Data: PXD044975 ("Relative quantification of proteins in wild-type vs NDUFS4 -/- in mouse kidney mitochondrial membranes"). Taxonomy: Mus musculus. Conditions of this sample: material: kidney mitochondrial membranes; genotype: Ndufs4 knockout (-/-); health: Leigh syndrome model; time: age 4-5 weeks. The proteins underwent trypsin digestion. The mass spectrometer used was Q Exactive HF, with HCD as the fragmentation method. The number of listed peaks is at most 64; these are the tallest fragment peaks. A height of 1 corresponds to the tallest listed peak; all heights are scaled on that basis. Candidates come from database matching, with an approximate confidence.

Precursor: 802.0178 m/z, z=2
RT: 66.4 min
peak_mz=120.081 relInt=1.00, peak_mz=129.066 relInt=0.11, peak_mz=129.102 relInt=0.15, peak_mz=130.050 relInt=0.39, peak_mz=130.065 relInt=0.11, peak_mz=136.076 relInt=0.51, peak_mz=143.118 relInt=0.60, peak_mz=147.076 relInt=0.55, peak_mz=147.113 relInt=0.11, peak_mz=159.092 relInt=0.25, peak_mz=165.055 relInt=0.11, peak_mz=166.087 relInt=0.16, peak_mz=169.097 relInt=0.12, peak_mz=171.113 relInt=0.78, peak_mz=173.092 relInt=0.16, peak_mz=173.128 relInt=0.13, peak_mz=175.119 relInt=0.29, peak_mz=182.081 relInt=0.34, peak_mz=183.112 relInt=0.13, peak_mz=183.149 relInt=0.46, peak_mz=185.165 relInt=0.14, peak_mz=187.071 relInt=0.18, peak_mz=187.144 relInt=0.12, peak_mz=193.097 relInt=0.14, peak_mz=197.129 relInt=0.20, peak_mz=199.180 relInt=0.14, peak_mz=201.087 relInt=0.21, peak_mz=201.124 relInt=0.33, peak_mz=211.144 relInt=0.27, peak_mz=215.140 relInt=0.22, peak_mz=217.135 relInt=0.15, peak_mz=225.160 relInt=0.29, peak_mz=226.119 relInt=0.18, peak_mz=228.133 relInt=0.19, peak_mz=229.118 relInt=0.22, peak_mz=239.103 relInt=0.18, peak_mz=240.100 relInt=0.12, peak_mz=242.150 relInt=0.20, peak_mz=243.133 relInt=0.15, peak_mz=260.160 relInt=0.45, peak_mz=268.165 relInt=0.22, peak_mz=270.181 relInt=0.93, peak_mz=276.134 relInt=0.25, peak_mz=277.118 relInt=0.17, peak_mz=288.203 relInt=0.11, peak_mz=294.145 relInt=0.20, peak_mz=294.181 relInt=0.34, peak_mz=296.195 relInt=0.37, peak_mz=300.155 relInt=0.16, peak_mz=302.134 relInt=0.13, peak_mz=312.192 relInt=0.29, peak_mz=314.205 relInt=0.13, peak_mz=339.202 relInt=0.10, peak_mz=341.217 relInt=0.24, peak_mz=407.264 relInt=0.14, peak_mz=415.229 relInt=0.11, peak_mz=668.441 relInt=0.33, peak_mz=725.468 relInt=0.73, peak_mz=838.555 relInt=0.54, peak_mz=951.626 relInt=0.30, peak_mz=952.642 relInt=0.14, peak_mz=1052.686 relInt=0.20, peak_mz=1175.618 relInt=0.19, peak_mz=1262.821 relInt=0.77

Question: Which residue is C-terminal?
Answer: Arginine [R].

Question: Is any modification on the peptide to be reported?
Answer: No modifications to list.

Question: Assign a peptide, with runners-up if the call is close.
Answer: AVVAPLTILGGPLLLR (prob. 99%)

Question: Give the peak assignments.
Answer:
175.119: y1
288.203: y2
668.441: y6
725.468: y7
838.555: y8
951.626: y9
1052.686: y10
1262.821: y12
171.113: b2
270.181: b3
341.217: b4
143.118: a2
228.133: internal LGG
268.165: internal VAP
294.181: internal PLT-H2O
312.192: internal PLT